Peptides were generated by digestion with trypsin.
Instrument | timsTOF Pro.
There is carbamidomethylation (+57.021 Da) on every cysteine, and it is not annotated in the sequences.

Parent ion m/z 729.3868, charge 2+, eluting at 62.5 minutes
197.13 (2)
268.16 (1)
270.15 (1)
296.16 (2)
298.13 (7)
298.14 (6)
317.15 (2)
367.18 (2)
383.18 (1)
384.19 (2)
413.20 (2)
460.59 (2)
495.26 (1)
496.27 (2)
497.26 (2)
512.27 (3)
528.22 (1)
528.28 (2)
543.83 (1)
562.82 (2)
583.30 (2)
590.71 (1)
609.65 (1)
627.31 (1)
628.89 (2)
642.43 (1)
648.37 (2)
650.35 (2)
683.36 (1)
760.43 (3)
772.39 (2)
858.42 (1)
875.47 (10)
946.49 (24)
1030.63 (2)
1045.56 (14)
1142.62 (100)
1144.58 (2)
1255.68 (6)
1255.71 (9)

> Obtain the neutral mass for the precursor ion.
Evaluating 2 × (m/z − 1.00728) gives 1456.759 Da.

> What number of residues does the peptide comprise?
The peptide has 13 residues.

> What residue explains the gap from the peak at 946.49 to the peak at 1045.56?
Gap 99.07: valine (V), residue mass 99.07.

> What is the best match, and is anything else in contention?
DSLPVADLMDILR (very high, 99%)

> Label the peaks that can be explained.
* 197.13 = internal PV
* 268.16 = internal PVA
* 298.14 = b3-H2O
* 413.20 = b4
* 496.27 = internal PVADL
* 512.27 = b5
* 562.82 = y10-H2O^2
* 583.30 = b6
* 627.31 = internal PVADLM
* 760.43 = y6
* 858.42 = y7-NH3
* 875.47 = y7
* 946.49 = y8
* 1045.56 = y9
* 1142.62 = y10
* 1255.71 = y11

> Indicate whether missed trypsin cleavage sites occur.
Zero.

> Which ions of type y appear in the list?
y6, y7, y8, y9, y10 and y11.

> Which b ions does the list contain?
b4, b5 and b6.